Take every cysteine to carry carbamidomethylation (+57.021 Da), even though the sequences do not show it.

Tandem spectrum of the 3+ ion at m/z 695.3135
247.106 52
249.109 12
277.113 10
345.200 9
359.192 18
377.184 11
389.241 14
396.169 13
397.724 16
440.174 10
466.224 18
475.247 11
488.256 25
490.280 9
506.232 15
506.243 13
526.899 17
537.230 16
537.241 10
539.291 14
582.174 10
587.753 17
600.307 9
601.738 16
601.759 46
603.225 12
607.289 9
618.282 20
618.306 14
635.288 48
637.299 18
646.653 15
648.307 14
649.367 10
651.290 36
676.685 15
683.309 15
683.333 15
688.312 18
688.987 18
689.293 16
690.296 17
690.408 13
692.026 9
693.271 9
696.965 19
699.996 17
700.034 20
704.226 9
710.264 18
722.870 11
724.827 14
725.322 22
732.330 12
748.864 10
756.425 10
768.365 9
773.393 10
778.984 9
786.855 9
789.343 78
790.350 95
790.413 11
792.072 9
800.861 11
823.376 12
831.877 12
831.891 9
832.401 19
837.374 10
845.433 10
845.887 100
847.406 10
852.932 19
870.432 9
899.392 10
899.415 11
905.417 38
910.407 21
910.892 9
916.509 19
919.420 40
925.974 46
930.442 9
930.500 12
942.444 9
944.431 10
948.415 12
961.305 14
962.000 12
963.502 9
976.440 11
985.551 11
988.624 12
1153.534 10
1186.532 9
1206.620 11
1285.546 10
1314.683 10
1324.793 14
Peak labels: 247.106 y_2 | 506.243 b_4 | 635.288 b_5 | 732.330 b_6 | 537.241 b_9^2+ | 601.759 b_10^2+ | 651.290 b_11^2+ | 724.827 b_12^2+ | 789.343 b_13^2+ | 845.887 b_14^2+ | 919.420 b_15^2+ | 618.306 y_5-18 | 837.374 b_14-17^2+ | 910.407 b_15-18^2+ | 910.892 b_15-17^2+ | 607.289 a_5 | 725.322 b_12^2+ isotope
Candidate: RHPDEPPEDEVFELFPM
Reliability: 0.99
Elemental formula: C94H134N22O30S | Share of listed intensity explained: 31% | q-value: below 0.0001 | Protein match: NLR family member X1 (NLRX1, Q86UT6) | Cleavage: one end was not made by the enzyme

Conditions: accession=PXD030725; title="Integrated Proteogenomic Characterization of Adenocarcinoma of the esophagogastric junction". The sample comes from Homo sapiens. Sample details: material: esophagogastric junction tissue. Protease used: trypsin. The data come from autoflex.